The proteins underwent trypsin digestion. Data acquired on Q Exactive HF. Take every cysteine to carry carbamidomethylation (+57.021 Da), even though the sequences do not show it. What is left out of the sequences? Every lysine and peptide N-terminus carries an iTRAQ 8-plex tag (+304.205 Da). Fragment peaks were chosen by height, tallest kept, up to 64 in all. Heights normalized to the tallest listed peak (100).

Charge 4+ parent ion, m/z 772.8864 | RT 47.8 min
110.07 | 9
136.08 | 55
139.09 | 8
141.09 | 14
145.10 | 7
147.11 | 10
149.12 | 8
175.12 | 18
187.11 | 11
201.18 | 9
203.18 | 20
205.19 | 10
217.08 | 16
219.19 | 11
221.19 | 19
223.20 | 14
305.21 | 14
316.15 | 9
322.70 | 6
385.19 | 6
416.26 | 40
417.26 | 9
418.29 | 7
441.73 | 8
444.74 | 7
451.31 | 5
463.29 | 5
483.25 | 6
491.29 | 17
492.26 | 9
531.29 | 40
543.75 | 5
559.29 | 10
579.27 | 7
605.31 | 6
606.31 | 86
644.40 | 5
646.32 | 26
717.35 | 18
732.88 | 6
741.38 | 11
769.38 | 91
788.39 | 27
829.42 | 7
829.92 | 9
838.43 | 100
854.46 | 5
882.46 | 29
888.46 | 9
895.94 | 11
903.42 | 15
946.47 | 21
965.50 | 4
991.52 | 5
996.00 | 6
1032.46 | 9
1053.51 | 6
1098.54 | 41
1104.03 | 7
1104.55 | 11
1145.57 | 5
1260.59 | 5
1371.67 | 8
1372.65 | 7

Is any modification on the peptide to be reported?
Yes. On the peptide: deamidation on N17.

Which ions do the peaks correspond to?
175.12 is y1 +R, 416.26 is y4 +AAV, 531.29 is y5 +D, 646.32 is y6 +N(+0.98), 717.35 is y7 +A, 788.39 is y8 +A, 903.42 is y9 +D, 1032.46 is y10 +E, 732.88 is y11++ +K, 838.43 is y13++ +PN, 559.29 is y13+++, 895.94 is y14++ +D, 946.47 is y15++ +T, 996.00 is y16++ +V, 1053.51 is y17++ +D, 1104.03 is y18++ +T, 491.29 is b1 +W, 606.31 is b2 +D, 769.38 is b3 +Y, 882.46 is b4 +I, 1098.54 is b6 +TD, 1372.65 is b19++, 829.42 is y13-H2O++, 829.92 is y13-NH3++, 965.50 is b5-H2O, 463.29 is a1, 741.38 is a3, 854.46 is a4, 217.08 is int. TD, 316.15 is int. TDV, 644.40 is int. PNK, 136.08 is imm. Y

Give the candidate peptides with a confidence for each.
WDYITDVTDPNKEDAAN(+0.98)DAAVR
Reliability: 0.99

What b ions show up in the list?
b1, b2, b3, b4, b6 and b19.

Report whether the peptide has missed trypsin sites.
Total missed: 1 (after K12).

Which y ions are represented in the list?
y1, y4, y5, y6, y7, y8, y9, y10, y11, y13, y14, y15, y16, y17 and y18.

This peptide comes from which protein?
Angiotensin-converting enzyme (C7M84_002895, A0A3R7PPB7), residues 20 to 41.